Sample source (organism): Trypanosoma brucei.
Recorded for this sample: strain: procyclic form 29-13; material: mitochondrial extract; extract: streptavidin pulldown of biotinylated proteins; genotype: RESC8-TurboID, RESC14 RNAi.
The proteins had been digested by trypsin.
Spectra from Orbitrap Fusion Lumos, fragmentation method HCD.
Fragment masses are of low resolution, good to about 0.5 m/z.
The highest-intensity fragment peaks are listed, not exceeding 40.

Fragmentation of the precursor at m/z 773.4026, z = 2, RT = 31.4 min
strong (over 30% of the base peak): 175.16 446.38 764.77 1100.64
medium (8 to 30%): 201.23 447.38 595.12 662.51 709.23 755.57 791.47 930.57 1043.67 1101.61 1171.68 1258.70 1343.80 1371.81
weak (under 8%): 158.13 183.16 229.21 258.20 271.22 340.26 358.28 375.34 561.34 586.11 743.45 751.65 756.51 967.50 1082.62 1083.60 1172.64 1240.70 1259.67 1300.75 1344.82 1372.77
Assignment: EVEQLRETDASLR (99%)
Molecular formula: C63H108N20O25
Calculated mass: 1544.7794 Da
Error: +7.2 ppm
Backbone bonds with an ion: 10 of 12
Protein: Prokaryotic-type class I peptide chain release factors domain-containing protein (Tb10.70.7440, Q38CG3)
Position in protein: 224-236
Organism: Trypanosoma brucei
Measured neutral mass: 1544.791 Da
Identified fragments: 175.16: y1 +R; 375.34: y3 +SL; 446.38: y4 +A; 561.34: y5 +D; 662.51: y6 +T; 791.47: y7 +E; 595.12: y10(2+) +QLR; 709.23: y12(2+) +VE; 229.21: b2 +EV; 755.57: b6; 1100.64: b9 +ETD; 1171.68: b10 +A; 1258.70: b11 +S; 1371.81: b12 +L; 158.13: y1-NH3; 271.22: y2-NH3; 930.57: y8-NH3; 1043.67: y9-NH3; 586.11: y10-H2O(2+); 1300.75: y11-NH3; 340.26: b3-H2O; 967.50: b8-H2O; 1082.62: b9-H2O; 1240.70: b11-H2O; 201.23: a2; 1343.80: a12; 764.77: prec-H2O(2+); 447.38: y4 13C; 756.51: b6 13C; 1101.61: b9 13C; 1172.64: b10 13C; 1259.67: b11 13C; 1372.77: b12 13C